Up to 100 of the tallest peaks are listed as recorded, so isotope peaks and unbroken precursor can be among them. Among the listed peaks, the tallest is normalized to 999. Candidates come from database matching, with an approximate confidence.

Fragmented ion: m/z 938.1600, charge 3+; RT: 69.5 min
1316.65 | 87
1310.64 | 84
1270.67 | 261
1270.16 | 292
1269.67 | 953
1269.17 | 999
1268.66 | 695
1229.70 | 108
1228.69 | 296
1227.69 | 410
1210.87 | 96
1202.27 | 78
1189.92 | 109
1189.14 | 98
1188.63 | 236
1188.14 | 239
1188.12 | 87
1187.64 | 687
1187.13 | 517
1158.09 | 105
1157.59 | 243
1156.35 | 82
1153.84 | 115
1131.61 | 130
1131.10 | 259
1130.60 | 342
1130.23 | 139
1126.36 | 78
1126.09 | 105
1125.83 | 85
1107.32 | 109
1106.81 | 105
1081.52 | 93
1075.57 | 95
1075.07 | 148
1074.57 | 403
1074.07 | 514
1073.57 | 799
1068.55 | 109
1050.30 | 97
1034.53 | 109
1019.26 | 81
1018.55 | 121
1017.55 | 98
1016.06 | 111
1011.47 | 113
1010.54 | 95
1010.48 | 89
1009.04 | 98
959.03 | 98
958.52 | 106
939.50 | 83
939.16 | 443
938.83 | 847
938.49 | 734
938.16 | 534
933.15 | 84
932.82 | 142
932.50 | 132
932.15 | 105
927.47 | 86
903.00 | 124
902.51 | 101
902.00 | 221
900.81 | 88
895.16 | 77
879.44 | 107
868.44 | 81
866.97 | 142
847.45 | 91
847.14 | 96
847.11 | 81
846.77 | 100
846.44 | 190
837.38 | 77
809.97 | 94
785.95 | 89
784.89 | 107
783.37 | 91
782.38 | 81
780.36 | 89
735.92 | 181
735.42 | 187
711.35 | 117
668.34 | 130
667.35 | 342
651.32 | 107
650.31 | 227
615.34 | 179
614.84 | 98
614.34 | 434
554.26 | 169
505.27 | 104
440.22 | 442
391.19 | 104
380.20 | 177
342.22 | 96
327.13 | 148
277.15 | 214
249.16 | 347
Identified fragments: 249.16 a2, 277.15 b2, 327.13 int(YY), 440.22 b3, 554.26 b4, 614.34 y11^2, 614.84 y11^2 isotope, 650.31 b5-NH3, 651.32 b5-NH3 isotope, 667.35 b5, 735.42 y13^2, 735.92 y13^2 isotope, 782.38 b6, 784.89 b13-NH3^2, 902.00 y16^2, 902.51 y16^2 isotope, 932.15 prec-H2O^3, 932.50 prec-NH3^3, 938.16 prec^3, 938.49 prec^3 isotope, 938.83 prec^3 2nd isotope, 939.16 prec^3 3rd isotope, 958.52 y17^2, 1010.48 b8, 1016.06 y18^2, 1017.55 y9, 1018.55 y9 isotope, 1073.57 y19^2, 1074.07 y19^2 isotope, 1074.57 y19^2 2nd isotope, 1075.07 y19^2 3rd isotope, 1081.52 b9, 1187.13 y21^2, 1187.64 y21^2 isotope, 1188.14 y21^2 2nd isotope, 1188.63 y21^2 3rd isotope, 1227.69 y11, 1228.69 y11 isotope, 1229.70 y11 2nd isotope, 1268.66 y22^2, 1269.17 y22^2 isotope, 1269.67 y22^2 2nd isotope, 1270.16 y22^2 3rd isotope
Suggested sequence: LYYNLDDIAYVGK[+57.0215]PLVDIETEALK
Conf.: 75%
Close rivals: none
Observed mass: 2811.458 Da

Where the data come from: The sample was obtained from Homo sapiens. Experimental condition: strain: FreeStyle 293-F; material: cells; treatment: GIP (1-42); dose: 1 µM; time: 10 min. Digestion enzyme: trypsin.